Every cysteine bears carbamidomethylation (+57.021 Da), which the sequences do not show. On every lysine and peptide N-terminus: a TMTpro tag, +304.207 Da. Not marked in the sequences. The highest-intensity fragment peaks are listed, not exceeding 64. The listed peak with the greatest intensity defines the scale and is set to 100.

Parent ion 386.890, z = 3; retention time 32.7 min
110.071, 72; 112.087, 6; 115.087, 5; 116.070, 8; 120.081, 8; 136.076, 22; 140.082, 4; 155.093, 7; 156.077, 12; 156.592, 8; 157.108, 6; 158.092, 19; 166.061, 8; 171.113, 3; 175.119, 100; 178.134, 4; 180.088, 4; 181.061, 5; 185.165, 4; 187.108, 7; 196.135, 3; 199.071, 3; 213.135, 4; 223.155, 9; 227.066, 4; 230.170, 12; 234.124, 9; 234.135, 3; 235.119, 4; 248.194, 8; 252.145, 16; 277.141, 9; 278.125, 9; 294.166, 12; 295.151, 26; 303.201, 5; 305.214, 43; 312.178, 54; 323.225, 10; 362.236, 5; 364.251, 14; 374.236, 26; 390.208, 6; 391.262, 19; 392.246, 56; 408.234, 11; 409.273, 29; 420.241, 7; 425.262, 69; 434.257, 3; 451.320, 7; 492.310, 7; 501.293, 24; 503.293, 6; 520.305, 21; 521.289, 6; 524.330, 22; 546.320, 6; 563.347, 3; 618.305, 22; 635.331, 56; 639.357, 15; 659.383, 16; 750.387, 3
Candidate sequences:
1) SQDVLHR, probability 99%
Bonds covered: 6 of 6; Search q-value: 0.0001; Protein: Protein MON2 homolog (Mon2, Q80TL7); Protein's organism: Mus musculus; Order not shown by the fragments: none
Assignments: 175.119 is y1, 312.178 is y2, 156.592 is y2 2+, 425.262 is y3, 213.135 is y3 2+, 524.330 is y4, 639.357 is y5, 392.246 is b1, 520.305 is b2, 635.331 is b3, 157.108 is y1-H2O, 158.092 is y1-NH3, 294.166 is y2-H2O, 295.151 is y2-NH3, 408.234 is y3-NH3, 750.387 is y6-NH3, 618.305 is b3-NH3, 364.251 is a1, 492.310 is a2, 110.071 is imm H, 112.087 is imm R-NH3, 305.214 is whole tag

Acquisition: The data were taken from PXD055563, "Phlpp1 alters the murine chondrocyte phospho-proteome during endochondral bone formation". The sample derives from Mus musculus. Sample details: material: chondrocytes; extract: total protein (unenriched); fraction: 07. The protein sample was treated with trypsin for digestion. Instrument | Orbitrap Fusion Lumos.